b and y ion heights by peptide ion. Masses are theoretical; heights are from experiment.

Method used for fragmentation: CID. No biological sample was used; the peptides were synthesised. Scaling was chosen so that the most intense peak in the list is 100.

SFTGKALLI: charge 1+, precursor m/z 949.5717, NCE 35
521.272 / 7 = b5
557.402 / 2 = y5
592.309 / 13 = b6
614.424 / 3 = y6
705.393 / 39 = b7
715.471 / 5 = y7
818.477 / 100 = b8

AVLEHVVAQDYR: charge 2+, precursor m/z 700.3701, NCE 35
284.197 / 3 = b3
338.182 / 100 = y2
413.239 / 3 = b4
453.209 / 7 = y3
494.254 / 27 = y8++
550.298 / 34 = b5
558.775 / 8 = y9++
581.268 / 13 = y4
615.317 / 32 = y10++
649.367 / 59 = b6
652.305 / 46 = y5
664.852 / 5 = y11++
748.435 / 32 = b7
751.373 / 88 = y6
819.472 / 15 = b8
850.442 / 50 = y7
947.531 / 11 = b9
987.501 / 39 = y8
1062.558 / 96 = b10
1116.543 / 9 = y9
1225.621 / 3 = b11
1229.627 / 4 = y10

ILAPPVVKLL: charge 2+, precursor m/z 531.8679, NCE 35
227.175 / 48 = b2
245.186 / 4 = y2
298.213 / 44 = b3
334.739 / 1 = y6++
373.281 / 9 = y3
383.265 / 60 = y7++
395.265 / 2 = b4
409.779 / 2 = b8++
418.784 / 53 = y8++
466.321 / 22 = b9++
472.349 / 9 = y4
475.326 / 5 = y9++
591.386 / 6 = b6
668.471 / 9 = y6
690.455 / 10 = b7
765.523 / 100 = y7
818.550 / 5 = b8
836.560 / 59 = y8
931.634 / 8 = b9

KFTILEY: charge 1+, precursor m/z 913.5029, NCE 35
276.171 / 5 = b2
311.124 / 1 = y2
377.218 / 5 = b3
424.208 / 2 = y3
490.302 / 19 = b4
603.386 / 39 = b5
638.340 / 3 = y5
732.429 / 100 = b6
785.408 / 4 = y6

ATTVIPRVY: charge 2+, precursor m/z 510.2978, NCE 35
173.092 / 3 = b2
373.208 / 17 = b4
424.255 / 21 = y7++
486.292 / 48 = b5
534.303 / 100 = y4
647.388 / 52 = y5
746.456 / 14 = y6
838.515 / 7 = b8
847.504 / 10 = y7

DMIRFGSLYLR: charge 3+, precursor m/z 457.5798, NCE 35
175.119 / 1 = y1
226.137 / 2 = y3++
247.075 / 16 = b2
258.634 / 1 = b4++
282.679 / 4 = y4++
288.203 / 5 = y2
326.195 / 2 = y5++
360.159 / 5 = b3
404.195 / 3 = b7++
428.240 / 2 = y7++
451.266 / 14 = y3
506.290 / 24 = y8++
516.260 / 2 = b4
542.268 / 2 = b9++
562.832 / 100 = y9++
628.353 / 2 = y10++
651.382 / 3 = y5
720.350 / 2 = b6
807.382 / 4 = b7

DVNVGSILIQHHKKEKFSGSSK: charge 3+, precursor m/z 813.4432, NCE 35
329.146 / 6 = b3
428.214 / 3 = b4
563.317 / 1 = y10++
612.299 / 2 = y6
631.846 / 4 = y11++
685.352 / 1 = b7
700.376 / 5 = y12++
721.399 / 2 = b13++
740.394 / 2 = y7
764.405 / 6 = y13++
785.447 / 3 = b14++
798.436 / 1 = b8
820.947 / 3 = y14++
869.436 / 2 = y8
877.489 / 18 = y15++
911.520 / 2 = b9
914.015 / 2 = b16++
934.031 / 9 = y16++
977.547 / 13 = y17++
987.550 / 2 = b17++
997.531 / 17 = y9
1006.058 / 100 = y18++
1039.578 / 1 = b10
1055.592 / 16 = y19++
1103.092 / 2 = b20++
1112.614 / 23 = y20++
1125.626 / 1 = y10
1146.608 / 2 = b21++

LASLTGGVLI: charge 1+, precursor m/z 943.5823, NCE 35
458.297 / 3 = y5
486.292 / 5 = b5
543.314 / 3 = b6
559.345 / 19 = y6
600.335 / 10 = b7
672.429 / 10 = y7
699.404 / 100 = b8
759.461 / 19 = y8
812.488 / 86 = b9
830.498 / 3 = y9

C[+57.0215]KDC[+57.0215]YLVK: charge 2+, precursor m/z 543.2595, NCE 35
246.181 / 17 = y2
261.668 / 4 = y4++
282.599 / 2 = b4++
289.133 / 9 = b2
341.683 / 2 = y5++
359.265 / 8 = y3
364.131 / 3 = b5++
404.160 / 19 = b3
420.673 / 12 = b6++
463.244 / 18 = y7++
470.207 / 10 = b7++
522.329 / 23 = y4
564.190 / 3 = b4
682.359 / 39 = y5
727.254 / 10 = b5
797.386 / 100 = y6
840.338 / 36 = b6
925.481 / 3 = y7
939.406 / 70 = b7

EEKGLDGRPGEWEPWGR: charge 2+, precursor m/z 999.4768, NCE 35
515.273 / 42 = y4
557.293 / 3 = b5
635.310 / 1 = y10++
644.315 / 3 = y5
663.821 / 100 = y11++
672.320 / 22 = b6
721.334 / 4 = y12++
742.344 / 1 = b13++
777.876 / 2 = y13++
806.387 / 14 = y14++
830.394 / 30 = y6
870.434 / 56 = y15++
883.910 / 2 = b15++
885.442 / 14 = b8
912.421 / 4 = b16++
934.956 / 38 = y16++
959.437 / 7 = y7
982.495 / 13 = b9
1016.458 / 2 = y8
1039.517 / 2 = b10
1113.511 / 45 = y9
1168.559 / 18 = b11
1326.634 / 72 = y11
1354.639 / 3 = b12
1441.661 / 1 = y12
1483.681 / 34 = b13
1823.835 / 5 = b16

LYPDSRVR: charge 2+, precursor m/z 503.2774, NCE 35
175.119 / 7 = y1
259.164 / 55 = y4++
274.187 / 2 = y2
277.155 / 7 = b2
316.677 / 2 = y5++
365.204 / 100 = y6++
366.687 / 2 = b6++
446.735 / 17 = y7++
489.234 / 4 = b4
517.320 / 13 = y4
632.347 / 3 = y5
729.400 / 21 = y6
732.367 / 2 = b6
831.436 / 5 = b7

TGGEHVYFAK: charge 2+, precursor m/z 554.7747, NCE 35
159.076 / 2 = b2
216.098 / 7 = b3
218.150 / 15 = y2
345.140 / 14 = b4
365.218 / 31 = y3
382.708 / 24 = y6++
446.203 / 5 = b8++
447.229 / 8 = y7++
475.740 / 100 = y8++
481.722 / 4 = b9++
482.199 / 27 = b5
504.251 / 91 = y9++
528.282 / 88 = y4
581.268 / 48 = b6
627.350 / 51 = y5
744.331 / 33 = b7
764.409 / 84 = y6
891.400 / 42 = b8
893.452 / 9 = y7
950.473 / 16 = y8
962.437 / 71 = b9
1007.495 / 4 = y9

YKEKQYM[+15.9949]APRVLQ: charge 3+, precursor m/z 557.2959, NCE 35
258.169 / 2 = y4++
275.155 / 3 = b4++
292.166 / 5 = b2
420.716 / 1 = b6++
421.208 / 4 = b3
494.234 / 4 = b7++
497.263 / 7 = y8++
515.330 / 3 = y4
529.752 / 5 = b8++
549.303 / 5 = b4
612.383 / 15 = y5
625.340 / 8 = y10++
656.329 / 2 = b10++
677.362 / 1 = b5
683.420 / 9 = y6
689.861 / 60 = y11++
705.864 / 3 = b11++
753.909 / 10 = y12++
762.406 / 100 = b12++
830.455 / 2 = y7
840.425 / 1 = b6